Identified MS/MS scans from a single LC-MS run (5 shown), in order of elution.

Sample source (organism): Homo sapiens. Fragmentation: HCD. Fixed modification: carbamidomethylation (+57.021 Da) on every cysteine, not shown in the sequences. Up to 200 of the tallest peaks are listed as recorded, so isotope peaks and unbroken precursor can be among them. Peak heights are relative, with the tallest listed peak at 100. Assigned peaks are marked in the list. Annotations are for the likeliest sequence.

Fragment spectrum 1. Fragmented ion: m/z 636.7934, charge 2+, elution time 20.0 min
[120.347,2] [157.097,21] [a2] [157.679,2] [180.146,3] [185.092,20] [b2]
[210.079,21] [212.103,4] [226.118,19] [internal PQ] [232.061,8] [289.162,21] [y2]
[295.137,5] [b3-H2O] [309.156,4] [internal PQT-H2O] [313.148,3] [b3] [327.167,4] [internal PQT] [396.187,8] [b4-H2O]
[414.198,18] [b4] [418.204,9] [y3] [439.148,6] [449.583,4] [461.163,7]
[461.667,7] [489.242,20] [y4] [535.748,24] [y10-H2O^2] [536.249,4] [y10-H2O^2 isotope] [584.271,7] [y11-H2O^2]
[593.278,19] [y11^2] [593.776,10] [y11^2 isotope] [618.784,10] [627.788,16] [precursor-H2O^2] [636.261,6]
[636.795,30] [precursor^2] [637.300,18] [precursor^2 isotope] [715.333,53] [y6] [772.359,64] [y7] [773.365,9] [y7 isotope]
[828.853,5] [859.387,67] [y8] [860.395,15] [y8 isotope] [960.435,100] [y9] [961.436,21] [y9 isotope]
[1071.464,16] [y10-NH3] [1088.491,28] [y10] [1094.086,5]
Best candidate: SPQTSGPEAENR
Certainty: 99%
Alternative assignments: nothing close
Order not shown by the fragments: P7-E8, N11-R12

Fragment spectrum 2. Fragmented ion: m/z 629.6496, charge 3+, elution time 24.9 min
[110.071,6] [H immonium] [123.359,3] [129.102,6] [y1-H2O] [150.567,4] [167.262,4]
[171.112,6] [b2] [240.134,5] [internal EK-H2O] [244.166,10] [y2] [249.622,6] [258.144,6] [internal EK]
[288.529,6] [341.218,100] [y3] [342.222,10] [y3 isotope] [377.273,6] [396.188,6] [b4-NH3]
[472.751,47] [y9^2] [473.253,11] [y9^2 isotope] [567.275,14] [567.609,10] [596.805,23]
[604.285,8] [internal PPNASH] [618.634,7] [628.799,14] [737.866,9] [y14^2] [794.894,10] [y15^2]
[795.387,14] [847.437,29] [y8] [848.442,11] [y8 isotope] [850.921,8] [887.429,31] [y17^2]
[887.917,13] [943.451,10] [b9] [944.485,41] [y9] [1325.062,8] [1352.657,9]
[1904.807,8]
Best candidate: LGQNGEEKSPPNASHPPK
Certainty: 90%
Alternative assignments: nothing close
Order not shown by the fragments: G5-S9, P11-H15, P17-K18

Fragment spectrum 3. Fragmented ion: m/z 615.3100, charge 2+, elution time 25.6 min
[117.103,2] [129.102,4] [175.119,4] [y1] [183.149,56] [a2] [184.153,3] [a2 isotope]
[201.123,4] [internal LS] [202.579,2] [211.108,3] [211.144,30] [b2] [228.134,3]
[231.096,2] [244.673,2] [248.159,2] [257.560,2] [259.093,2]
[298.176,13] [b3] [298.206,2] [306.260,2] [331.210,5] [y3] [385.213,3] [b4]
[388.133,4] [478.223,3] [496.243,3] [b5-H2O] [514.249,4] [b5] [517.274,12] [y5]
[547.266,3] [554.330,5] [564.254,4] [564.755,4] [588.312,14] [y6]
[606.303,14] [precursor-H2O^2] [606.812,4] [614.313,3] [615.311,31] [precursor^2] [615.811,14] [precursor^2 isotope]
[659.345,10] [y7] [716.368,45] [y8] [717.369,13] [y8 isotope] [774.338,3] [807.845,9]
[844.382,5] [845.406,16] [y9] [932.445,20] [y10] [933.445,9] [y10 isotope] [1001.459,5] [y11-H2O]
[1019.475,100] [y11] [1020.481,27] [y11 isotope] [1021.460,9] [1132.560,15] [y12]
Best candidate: PLSSEGAAGEGVR
Certainty: 99%
Alternative assignments: nothing close
Order not shown by the fragments: G9-E10, G11-V12

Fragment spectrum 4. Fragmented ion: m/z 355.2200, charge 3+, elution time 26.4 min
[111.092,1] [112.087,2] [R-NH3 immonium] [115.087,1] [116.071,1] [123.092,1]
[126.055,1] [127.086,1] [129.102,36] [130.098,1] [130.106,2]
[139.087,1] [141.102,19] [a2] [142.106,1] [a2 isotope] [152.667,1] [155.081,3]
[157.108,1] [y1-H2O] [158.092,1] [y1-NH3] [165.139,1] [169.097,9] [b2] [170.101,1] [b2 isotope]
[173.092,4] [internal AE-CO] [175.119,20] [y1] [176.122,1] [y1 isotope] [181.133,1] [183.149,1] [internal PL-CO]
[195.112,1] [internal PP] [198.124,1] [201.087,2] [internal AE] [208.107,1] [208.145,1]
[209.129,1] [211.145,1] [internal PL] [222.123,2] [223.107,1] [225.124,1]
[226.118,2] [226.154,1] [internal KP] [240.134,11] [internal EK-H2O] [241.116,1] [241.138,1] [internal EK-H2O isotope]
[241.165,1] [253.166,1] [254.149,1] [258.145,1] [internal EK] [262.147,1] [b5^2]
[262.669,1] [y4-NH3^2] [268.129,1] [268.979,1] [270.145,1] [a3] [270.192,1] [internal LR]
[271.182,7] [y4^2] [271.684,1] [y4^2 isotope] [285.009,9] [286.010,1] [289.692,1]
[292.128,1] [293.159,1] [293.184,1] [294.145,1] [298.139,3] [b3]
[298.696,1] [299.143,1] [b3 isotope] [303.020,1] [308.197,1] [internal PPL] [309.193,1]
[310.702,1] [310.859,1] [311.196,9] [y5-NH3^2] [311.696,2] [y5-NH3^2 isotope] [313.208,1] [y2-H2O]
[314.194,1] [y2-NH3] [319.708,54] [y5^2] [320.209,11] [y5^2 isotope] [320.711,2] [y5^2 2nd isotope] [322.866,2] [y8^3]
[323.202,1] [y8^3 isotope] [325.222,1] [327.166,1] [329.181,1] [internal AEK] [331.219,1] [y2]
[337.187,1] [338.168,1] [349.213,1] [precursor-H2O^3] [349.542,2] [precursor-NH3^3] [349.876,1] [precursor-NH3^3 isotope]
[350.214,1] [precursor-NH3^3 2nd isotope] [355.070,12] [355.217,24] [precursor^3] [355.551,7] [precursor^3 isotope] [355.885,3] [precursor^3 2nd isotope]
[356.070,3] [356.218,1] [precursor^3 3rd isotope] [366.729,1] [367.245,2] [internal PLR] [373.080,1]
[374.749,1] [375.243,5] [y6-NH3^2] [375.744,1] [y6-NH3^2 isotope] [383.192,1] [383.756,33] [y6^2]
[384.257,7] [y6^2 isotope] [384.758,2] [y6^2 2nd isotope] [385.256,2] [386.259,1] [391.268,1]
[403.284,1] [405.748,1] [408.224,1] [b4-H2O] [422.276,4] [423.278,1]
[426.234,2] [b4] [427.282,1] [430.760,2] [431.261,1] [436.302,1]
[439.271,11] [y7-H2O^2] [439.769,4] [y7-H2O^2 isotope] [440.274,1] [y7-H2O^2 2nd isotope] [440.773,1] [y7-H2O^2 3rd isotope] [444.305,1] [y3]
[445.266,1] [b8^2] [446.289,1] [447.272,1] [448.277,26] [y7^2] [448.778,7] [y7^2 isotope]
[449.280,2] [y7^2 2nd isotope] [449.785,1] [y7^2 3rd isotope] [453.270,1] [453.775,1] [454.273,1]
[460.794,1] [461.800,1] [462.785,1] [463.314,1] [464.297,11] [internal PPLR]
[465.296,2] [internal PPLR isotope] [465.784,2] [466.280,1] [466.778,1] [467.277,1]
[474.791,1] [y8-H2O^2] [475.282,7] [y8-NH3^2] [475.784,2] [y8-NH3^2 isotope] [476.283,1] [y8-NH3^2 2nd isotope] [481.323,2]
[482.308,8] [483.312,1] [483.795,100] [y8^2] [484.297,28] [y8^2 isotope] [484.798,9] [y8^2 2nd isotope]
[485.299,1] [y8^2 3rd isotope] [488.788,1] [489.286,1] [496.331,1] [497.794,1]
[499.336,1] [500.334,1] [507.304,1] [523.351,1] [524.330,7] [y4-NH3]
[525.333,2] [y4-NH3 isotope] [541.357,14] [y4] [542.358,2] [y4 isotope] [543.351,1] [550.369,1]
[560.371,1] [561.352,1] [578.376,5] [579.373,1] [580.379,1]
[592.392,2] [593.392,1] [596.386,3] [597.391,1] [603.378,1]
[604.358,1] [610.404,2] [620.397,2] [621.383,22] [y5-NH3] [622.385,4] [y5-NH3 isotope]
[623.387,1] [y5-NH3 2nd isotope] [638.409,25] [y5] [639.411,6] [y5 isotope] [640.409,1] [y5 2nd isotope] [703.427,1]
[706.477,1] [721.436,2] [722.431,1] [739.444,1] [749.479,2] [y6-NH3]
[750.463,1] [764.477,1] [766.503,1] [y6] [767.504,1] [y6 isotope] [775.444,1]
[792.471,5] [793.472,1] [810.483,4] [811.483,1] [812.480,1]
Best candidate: PAEKPPLRR
Certainty: 90%
Alternative assignments: nothing close
Order not shown by the fragments: none

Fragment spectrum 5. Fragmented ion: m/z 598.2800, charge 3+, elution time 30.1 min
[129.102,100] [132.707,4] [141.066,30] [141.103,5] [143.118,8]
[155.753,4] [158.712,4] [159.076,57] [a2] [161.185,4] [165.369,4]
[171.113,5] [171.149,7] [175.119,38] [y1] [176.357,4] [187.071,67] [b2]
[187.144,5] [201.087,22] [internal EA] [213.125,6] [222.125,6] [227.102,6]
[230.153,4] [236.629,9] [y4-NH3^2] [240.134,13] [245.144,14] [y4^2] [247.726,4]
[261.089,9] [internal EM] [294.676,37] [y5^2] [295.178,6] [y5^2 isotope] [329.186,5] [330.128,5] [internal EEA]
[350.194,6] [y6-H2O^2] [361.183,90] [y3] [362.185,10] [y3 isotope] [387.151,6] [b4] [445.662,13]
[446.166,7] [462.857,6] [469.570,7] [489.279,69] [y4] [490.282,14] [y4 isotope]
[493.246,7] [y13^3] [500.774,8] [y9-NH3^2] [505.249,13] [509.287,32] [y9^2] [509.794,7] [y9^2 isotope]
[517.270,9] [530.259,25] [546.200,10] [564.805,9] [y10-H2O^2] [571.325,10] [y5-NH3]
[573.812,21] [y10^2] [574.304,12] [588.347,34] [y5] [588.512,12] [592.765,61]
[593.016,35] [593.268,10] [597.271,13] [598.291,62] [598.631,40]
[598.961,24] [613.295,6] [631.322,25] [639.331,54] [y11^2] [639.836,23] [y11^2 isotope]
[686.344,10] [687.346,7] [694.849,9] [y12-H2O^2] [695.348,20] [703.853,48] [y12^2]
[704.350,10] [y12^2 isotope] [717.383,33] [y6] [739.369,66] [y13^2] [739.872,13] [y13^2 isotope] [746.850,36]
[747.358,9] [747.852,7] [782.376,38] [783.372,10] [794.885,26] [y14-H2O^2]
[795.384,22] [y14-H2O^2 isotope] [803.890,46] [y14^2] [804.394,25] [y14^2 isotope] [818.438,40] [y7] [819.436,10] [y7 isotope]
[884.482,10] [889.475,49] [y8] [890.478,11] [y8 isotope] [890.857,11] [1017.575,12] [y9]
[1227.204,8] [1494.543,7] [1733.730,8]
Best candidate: GEEAEMEKATEVKGER
Certainty: 90%
Alternative assignments: nothing close
Order not shown by the fragments: G1-E2, G14-E15